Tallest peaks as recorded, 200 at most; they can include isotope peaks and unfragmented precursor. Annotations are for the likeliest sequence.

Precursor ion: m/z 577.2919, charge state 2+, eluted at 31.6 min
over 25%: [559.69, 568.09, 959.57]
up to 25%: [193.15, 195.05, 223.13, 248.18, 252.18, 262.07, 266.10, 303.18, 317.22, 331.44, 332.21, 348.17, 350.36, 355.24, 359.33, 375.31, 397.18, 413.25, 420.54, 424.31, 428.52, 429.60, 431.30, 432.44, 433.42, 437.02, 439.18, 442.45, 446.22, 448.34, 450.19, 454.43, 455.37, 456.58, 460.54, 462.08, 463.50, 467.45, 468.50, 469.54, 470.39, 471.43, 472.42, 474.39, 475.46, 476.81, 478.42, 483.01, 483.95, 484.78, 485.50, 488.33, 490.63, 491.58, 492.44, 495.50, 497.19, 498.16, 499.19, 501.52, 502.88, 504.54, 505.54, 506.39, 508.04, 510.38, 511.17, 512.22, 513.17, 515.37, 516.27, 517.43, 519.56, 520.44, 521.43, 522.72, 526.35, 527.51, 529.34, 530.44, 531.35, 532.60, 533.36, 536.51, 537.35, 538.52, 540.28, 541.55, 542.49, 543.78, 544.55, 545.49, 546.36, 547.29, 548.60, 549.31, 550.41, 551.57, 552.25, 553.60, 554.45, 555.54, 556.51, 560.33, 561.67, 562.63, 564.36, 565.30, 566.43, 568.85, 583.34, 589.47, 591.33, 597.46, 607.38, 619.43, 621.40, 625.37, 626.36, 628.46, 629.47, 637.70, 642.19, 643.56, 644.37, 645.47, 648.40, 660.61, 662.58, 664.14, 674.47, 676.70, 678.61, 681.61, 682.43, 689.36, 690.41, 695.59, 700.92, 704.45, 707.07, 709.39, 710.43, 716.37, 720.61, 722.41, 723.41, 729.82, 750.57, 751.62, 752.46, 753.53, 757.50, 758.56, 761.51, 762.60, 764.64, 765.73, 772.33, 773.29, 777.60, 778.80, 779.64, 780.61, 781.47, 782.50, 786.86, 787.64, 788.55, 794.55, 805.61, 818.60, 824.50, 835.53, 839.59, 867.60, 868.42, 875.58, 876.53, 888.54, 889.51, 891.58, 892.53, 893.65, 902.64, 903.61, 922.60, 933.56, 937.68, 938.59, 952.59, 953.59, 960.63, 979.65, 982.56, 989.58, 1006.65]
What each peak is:
375.31  y3 +LSR
472.42  y4 +P
529.34  y5 +G
628.46  y6 +V
757.50  y7 +E
888.54  y8 +M
959.57  y9 +A
195.05  b2 +GH
266.10  b3 +A
397.18  b4 +M
526.35  b5 +E
625.37  b6 +V
682.43  b7 +G
892.53  b9 +PL
607.38  b6-H2O
568.09  p-H2O^2+
527.51  b5 iso1
530.44  y5 iso1
626.36  b6 iso1
629.47  y6 iso1
758.56  y7 iso1
889.51  y8 iso1
960.63  y9 iso1
Rank 1: GHAMEVGPLSR
ID confidence: very strong, 99%
Competing matches: -
Modified residues: none
Monoisotopic mass: 1152.5710 Da
Mass error: -1.5 ppm
Bonds covered: 8 of 10
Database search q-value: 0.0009
Precursor neutral mass: 1152.569 Da

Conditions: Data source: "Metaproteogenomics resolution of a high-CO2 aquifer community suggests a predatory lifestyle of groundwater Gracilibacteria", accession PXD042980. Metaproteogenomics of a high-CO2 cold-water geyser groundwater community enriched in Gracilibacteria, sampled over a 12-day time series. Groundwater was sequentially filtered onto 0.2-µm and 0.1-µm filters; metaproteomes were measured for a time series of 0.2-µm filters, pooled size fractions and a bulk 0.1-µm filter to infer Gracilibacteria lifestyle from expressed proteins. Conditions of this sample: organism: groundwater microbial community; material: filtered groundwater biomass; setting: high-CO2 cold-water geyser groundwater; extract: SDS protein extract, in-gel tryptic digest. Digested with trypsin. Fragment spectra were generated by CID and measured on LTQ Orbitrap Elite. Fragment masses are of low resolution, good to about 0.5 m/z.